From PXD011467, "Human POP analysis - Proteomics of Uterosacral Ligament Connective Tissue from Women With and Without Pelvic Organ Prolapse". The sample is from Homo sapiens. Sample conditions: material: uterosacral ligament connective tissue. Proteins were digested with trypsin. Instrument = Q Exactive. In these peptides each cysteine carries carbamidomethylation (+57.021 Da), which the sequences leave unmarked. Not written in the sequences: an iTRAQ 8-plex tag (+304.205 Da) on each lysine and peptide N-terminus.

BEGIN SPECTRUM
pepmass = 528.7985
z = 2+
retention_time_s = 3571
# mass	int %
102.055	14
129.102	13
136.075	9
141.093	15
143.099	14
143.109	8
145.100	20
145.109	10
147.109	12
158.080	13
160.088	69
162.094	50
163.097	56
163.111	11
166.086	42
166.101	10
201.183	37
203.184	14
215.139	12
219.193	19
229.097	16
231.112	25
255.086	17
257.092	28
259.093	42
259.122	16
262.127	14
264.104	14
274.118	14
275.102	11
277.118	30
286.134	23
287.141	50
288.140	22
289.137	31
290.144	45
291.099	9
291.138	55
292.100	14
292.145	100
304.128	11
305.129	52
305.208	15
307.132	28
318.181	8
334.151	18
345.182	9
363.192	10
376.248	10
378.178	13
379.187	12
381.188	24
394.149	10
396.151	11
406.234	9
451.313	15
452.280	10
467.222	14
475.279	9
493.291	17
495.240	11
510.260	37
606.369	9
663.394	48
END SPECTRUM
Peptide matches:
  STIGVEF - about even, 55%
Observed mass: 1055.582 Da
Assignments: 102.055 imm(E) | 166.086 y1 | 277.118 y2-H2O | 475.279 b2-H2O | 493.291 b2 | 606.369 b3 | 663.394 b4